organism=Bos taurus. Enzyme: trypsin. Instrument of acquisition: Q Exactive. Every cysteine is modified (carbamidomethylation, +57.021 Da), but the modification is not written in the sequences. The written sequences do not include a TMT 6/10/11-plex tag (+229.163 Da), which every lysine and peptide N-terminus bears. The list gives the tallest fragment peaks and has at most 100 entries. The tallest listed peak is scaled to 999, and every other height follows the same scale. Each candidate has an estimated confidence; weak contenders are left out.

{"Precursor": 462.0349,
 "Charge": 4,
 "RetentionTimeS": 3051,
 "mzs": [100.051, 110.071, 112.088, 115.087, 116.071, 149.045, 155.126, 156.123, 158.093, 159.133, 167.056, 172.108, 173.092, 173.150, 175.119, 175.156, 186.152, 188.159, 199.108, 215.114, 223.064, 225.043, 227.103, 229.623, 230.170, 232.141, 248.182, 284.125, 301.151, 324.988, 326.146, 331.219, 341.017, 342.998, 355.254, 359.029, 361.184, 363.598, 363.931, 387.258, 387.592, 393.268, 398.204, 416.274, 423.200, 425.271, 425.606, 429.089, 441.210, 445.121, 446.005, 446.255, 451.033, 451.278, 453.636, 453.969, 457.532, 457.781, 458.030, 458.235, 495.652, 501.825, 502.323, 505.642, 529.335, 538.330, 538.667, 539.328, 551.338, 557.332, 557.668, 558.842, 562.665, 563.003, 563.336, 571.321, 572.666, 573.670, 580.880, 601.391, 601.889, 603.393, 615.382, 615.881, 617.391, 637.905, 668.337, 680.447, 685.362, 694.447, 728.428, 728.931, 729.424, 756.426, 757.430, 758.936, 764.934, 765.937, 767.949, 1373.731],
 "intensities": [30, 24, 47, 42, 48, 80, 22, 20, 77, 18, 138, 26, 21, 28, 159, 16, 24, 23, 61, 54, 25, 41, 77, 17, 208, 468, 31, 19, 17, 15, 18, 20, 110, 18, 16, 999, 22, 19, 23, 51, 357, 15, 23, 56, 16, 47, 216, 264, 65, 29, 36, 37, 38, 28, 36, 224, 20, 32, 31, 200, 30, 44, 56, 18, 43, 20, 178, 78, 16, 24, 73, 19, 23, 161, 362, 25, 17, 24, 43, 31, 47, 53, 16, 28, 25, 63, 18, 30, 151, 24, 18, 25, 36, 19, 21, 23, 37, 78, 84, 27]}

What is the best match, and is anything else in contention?
TKKDNIPEGR - 99%

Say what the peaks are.
112.088: immonium R-NH3, 158.093: y(1)-NH3, 175.119: y(1), 215.114: y(2)-NH3, 229.623: y(4)++, 230.170: tag ion, 232.141: y(2), 284.125: int. PEG, 331.219: b(1), 361.184: y(3), 387.592: b(4)+++, 425.606: b(5)+++, 441.210: y(4)-NH3, 457.532: parent-H2O++++, 457.781: parent-NH3++++, 458.030: parent-NH3++++ M+1, 458.235: y(4), 495.652: b(7)+++, 505.642: y(9)+++, 538.667: b(8)+++, 557.668: b(9)+++, 571.321: y(5), 580.880: b(4)++, 637.905: b(5)++, 668.337: y(6)-NH3, 685.362: y(6), 694.447: b(6)++

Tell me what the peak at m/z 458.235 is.
m/z 458.235 corresponds to y(4), i.e. the last 4 residues (PEGR), charge 1+.